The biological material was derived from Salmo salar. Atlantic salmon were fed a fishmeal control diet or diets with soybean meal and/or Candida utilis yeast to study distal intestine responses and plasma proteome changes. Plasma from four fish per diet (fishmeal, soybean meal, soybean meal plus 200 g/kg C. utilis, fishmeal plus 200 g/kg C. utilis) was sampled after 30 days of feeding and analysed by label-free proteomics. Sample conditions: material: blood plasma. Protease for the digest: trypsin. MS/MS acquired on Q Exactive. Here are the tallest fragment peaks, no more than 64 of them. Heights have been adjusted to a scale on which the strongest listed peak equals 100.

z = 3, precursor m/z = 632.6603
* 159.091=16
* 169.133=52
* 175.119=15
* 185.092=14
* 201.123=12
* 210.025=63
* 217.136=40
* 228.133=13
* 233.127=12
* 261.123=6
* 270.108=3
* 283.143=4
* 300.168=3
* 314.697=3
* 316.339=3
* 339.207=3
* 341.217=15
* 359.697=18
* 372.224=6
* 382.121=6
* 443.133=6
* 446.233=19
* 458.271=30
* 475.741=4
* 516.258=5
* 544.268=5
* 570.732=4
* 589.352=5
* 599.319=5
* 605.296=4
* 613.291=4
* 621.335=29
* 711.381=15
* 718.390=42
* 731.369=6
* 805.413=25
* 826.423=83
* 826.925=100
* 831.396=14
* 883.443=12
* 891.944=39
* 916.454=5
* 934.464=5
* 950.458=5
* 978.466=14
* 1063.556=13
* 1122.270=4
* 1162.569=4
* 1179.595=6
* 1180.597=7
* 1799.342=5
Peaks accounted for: y1 +R at 175.119; y4 +VSP at 458.271; y5 +Y at 621.335; y6 +P at 718.390; y6²⁺ at 359.697; y7 +S at 805.413; y10 +DFL at 1180.597; y14²⁺ at 826.423; y15²⁺ +M at 891.944; b7 at 831.396; b8 +F at 978.466; y15-NH3²⁺ at 883.443; a2 at 217.136; int. SP at 185.092; int. LS at 201.123; int. PY-CO at 233.127; int. PY at 261.123; y14²⁺ isotope at 826.925
Possible sequences:
  IMSVERDFLSPYVSPR (confidence 99%)
Modified residues: none
Molecular formula: C85H134N22O25S
Explained intensity: 62%
Bonds covered: 10 of 15
Species: Salmo salar
Stretches of unproven order: S3-R6, V13-P15